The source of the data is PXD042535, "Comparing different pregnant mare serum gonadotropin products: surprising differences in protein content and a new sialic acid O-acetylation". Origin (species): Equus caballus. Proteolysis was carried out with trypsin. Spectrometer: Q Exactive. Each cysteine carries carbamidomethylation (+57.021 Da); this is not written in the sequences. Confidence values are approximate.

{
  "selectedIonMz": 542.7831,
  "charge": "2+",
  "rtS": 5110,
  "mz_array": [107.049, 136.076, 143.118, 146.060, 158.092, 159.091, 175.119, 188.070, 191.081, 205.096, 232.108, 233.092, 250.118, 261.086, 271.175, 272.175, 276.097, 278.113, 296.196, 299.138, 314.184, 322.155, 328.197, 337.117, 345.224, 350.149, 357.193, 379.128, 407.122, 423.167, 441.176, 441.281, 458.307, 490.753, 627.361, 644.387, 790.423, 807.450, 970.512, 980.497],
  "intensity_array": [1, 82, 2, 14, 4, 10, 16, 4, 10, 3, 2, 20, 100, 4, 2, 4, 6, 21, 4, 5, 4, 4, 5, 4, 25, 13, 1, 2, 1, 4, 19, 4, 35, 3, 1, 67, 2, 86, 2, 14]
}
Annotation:
136.076 → Y immonium
158.092 → y(1)-NH3
159.091 → W immonium
175.119 → y(1)
250.118 → a(2)
261.086 → b(2)-NH3
271.175 → y(2)-NH3
278.113 → b(2)
314.184 → y(5)-NH3++
322.155 → internal YW-CO
328.197 → y(3)-NH3
345.224 → y(3)
350.149 → internal YW
357.193 → internal WIG
423.167 → b(3)-H2O
441.176 → b(3)
441.281 → y(4)-NH3
458.307 → y(4)
627.361 → y(5)-NH3
644.387 → y(5)
790.423 → y(6)-NH3
807.450 → y(6)
970.512 → y(7)
ID: NYYWIGIR (firm)
Mods: none; Elemental formula: C53H73N13O12; Error: +1.4 ppm; Backbone bonds with an ion: 6 of 7; Source protein: Selectin L (SELL, F7E0Z9); Species: Equus caballus; Neutral mass: 1083.552 Da; Residues the ladder does not order: G6-I7